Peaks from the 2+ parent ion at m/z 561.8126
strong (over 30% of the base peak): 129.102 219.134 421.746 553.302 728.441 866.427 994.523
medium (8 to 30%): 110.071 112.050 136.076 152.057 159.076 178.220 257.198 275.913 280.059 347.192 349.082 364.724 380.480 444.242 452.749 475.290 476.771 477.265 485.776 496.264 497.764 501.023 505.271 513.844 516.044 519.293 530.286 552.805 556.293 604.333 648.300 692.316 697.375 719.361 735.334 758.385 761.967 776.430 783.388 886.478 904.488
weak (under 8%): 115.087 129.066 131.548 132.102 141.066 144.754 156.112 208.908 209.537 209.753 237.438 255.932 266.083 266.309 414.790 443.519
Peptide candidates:
#1 KKFDEKQSL [0.99]
Mods: none | Elemental formula: C50H83N13O16 | Precursor mass error: +2.3 ppm | Matched intensity: 35% | Backbone bonds with an ion: 8 of 8 | Protein's organism: Homo sapiens
Matched peaks: 132.102 y1 | 219.134 y2 | 257.198 b2 | 347.192 y3 | 444.242 b7-NH3²⁺ | 452.749 b7²⁺ | 475.290 y4 | 496.264 b8²⁺ | 497.764 y8²⁺ | 519.293 b4 | 552.805 prec-H2O²⁺ | 553.302 prec-NH3²⁺ | 604.333 y5 | 719.361 y6 | 776.430 b6 | 866.427 y7 | 886.478 b7-H2O | 904.488 b7 | 994.523 y8

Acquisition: Sampled organism(s): Homo sapiens. Sample details: extract: HLA-I bound peptides (immunoprecipitation). Prep note: protease digestion skipped. MS2 spectra: HCD, acquired on Orbitrap Fusion Lumos.